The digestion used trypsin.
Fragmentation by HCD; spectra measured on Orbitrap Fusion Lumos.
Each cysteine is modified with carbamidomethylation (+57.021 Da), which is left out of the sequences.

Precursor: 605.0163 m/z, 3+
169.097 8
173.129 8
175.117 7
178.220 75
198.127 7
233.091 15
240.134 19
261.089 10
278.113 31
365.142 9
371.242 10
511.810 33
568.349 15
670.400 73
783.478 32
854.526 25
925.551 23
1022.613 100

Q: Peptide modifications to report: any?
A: Yes, it carries a diglycine remnant of ubiquitin on K13.

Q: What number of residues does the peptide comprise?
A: Length: 16 residues.

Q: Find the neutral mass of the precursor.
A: Result 1812.027 Da; calc: (m/z − 1.00728) × 3.

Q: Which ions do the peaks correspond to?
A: int. PA = 169.097, y1+ = 175.117, int. PAA = 240.134, b2-NH3+ = 261.089, b2+ = 278.113, b3+ = 365.142, y3+ = 371.242, y9++ = 511.810, y10++ = 568.349, y5+ = 670.400, y6+ = 783.478, y7+ = 854.526, y8+ = 925.551, y9+ = 1022.613

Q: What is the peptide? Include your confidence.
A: YNSLSILPAALGK(+114.04)PVR [almost certain]

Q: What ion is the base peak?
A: m/z 1022.613 corresponds to y9+, i.e. the last 9 residues (PAALGKPVR), charge 1+.

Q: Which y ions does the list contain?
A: y1, y3, y5, y6, y7, y8, y9 and y10.